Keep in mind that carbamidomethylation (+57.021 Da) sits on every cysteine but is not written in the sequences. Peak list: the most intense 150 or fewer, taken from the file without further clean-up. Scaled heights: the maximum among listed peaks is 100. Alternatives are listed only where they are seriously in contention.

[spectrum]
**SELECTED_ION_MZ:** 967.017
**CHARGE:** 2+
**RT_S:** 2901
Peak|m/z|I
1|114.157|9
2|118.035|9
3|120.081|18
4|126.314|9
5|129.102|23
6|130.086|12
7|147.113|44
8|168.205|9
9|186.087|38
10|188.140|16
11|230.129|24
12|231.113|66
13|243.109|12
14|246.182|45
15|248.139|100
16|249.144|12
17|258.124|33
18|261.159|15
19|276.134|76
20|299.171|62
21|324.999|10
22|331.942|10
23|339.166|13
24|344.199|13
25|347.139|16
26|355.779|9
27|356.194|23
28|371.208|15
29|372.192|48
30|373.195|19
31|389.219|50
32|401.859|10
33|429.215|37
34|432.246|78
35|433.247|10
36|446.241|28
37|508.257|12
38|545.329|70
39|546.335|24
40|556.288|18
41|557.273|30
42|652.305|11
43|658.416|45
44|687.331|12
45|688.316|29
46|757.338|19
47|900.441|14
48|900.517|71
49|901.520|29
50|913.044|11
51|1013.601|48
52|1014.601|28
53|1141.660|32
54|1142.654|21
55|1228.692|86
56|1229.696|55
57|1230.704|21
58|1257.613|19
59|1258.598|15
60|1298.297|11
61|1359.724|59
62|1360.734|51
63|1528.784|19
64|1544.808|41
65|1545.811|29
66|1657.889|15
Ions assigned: [(147.113, "y1+"), (246.182, "y2+"), (432.246, "y4+"), (545.329, "y5+"), (658.416, "y6+"), (900.517, "y8+"), (1013.601, "y9+"), (1141.660, "y10+"), (1228.692, "y11+"), (1359.724, "y12+"), (1544.808, "y14+"), (1657.889, "y15+"), (276.134, "b2+"), (389.219, "b3+"), (446.241, "b4+"), (129.102, "y1-H2O+"), (130.086, "y1-NH3+"), (258.124, "b2-H2O+"), (371.208, "b3-H2O+"), (372.192, "b3-NH3+"), (429.215, "b4-NH3+"), (556.288, "b5-H2O+"), (557.273, "b5-NH3+"), (687.331, "b6-H2O+"), (688.316, "b6-NH3+"), (1257.613, "b11-H2O+"), (1258.598, "b11-NH3+"), (248.139, "a2+"), (186.087, "internal GQ"), (243.109, "internal NQ"), (261.159, "internal FL"), (299.171, "internal LGQ"), (347.139, "internal QMS"), (356.194, "internal QLN"), (120.081, "immonium F"), (249.144, "a2+ isotope"), (373.195, "b3-NH3+ isotope"), (433.247, "y4+ isotope"), (546.335, "y5+ isotope"), (901.520, "y8+ isotope"), (1014.601, "y9+ isotope"), (1142.654, "y10+ isotope"), (1229.696, "y11+ isotope"), (1230.704, "y11+ 2nd isotope"), (1360.734, "y12+ isotope"), (1545.811, "y14+ isotope")]
Top candidate: QFLGQMSQLNQLLGEVK [99%]
Mods: none; Formula: C85H141N23O26S; Explained intensity: 84%; Measured neutral mass: 1932.019 Da; Residues whose order the peaks leave open: Q1-F2, N10-Q11, G14-E15

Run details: The digestion used trypsin. Instrument: Q Exactive.